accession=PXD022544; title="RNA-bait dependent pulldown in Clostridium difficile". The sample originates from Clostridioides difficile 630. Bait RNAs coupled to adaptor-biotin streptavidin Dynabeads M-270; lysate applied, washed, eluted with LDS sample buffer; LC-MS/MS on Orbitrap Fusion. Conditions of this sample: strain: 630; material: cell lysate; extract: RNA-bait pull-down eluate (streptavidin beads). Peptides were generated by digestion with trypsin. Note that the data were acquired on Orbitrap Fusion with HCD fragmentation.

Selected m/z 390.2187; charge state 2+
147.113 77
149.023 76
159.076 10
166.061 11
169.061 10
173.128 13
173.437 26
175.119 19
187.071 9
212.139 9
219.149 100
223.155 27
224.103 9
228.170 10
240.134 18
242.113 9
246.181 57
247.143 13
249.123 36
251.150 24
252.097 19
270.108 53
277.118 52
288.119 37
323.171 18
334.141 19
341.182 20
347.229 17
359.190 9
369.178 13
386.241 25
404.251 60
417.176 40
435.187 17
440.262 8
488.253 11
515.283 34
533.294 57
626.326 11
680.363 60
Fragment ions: 147.113 is y1, 159.076 is GT internal, 169.061 is EG-18 internal, 187.071 is EG internal, 219.149 is a2, 228.170 is y2-18, 246.181 is y2, 247.143 is b2, 249.123 is FE-28 internal, 270.108 is EGT-18 internal, 277.118 is FE internal, 288.119 is EGT internal, 334.141 is FEG internal, 347.229 is y3, 386.241 is y4-18, 404.251 is y4, 435.187 is FEGT internal, 515.283 is y5-18, 533.294 is y5, 680.363 is y6
Proposed sequence: VFEGTVK [0.99]
Error: +0.4 ppm
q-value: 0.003
From protein: Elongation factor 4 (lepA, Q182F4)
Species: Clostridioides difficile
Precursor neutral mass: 778.423 Da